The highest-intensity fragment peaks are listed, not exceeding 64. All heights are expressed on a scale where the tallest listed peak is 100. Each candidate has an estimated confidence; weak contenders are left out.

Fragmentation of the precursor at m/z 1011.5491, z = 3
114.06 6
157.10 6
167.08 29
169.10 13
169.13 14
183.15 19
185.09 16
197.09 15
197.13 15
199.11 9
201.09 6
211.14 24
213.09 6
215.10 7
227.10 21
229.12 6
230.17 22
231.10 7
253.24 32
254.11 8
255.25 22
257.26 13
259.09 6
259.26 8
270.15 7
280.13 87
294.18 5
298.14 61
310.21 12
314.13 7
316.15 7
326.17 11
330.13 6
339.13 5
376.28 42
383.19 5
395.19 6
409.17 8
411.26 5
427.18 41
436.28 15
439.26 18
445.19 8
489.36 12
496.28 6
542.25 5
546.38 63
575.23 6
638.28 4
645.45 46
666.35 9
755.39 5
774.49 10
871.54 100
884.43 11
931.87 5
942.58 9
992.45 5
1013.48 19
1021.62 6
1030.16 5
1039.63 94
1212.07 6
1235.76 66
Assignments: y1 = 376.28; y2 = 489.36; y3 = 546.38; y4 = 645.45; y5 = 774.49; y6 = 871.54; y6²⁺ = 436.28; y7 = 942.58; y8 = 1039.63; y10 = 1235.76; b1 = 114.06; b2 = 215.10; b3 = 316.15; b4 = 445.19; b5 = 542.25; y8-H2O = 1021.62; b2-H2O = 197.09; b3-H2O = 298.14; b4-H2O = 427.18; VG internal = 157.10; PA internal = 169.10; VP-CO internal = 169.13; PL-CO internal = 183.15; VP internal = 197.13; EP-CO internal = 199.11; AE internal = 201.09; PL internal = 211.14; TE-H2O internal = 213.09; EP internal = 227.10; VE internal = 229.12; TE internal = 231.10; EE internal = 259.09; PVP internal = 294.18; PLV internal = 310.21; PEV internal = 326.17; AEE internal = 330.13; PEVG internal = 383.19; PAPE internal = 395.19; EPLV internal = 439.26; PLVEG internal = 496.28; cleaved tag = 230.17
Candidate: [+42.0106]-ATTEPLVEGSTAEEVAAVPVPAPEVGLK[+229.1629]
Estimated confidence: near certain, 99%
Other possibilities: -
Mods: acetylation on the N-terminus and a TMT 6/10/11-plex tag on K28
Chemical formula: C132[13C]4H223N30[15N]O46
Calculated monoisotopic mass: 3031.6168 Da
Explained intensity: 73%
Backbone bonds with an ion: 14 of 27
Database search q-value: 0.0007
Observed mass: 3031.625 Da
Order taken from the database: L6-V18, P19-V20

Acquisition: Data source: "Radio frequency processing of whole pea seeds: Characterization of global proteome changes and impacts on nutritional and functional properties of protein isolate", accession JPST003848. This one is from Lathyrus oleraceus subsp. oleraceus. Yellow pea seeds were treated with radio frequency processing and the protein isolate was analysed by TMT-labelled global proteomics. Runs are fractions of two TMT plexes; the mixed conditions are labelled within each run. The sample: material: seed protein isolate. Proteins were proteolysed with trypsin. The instrument in this experiment was Q Exactive.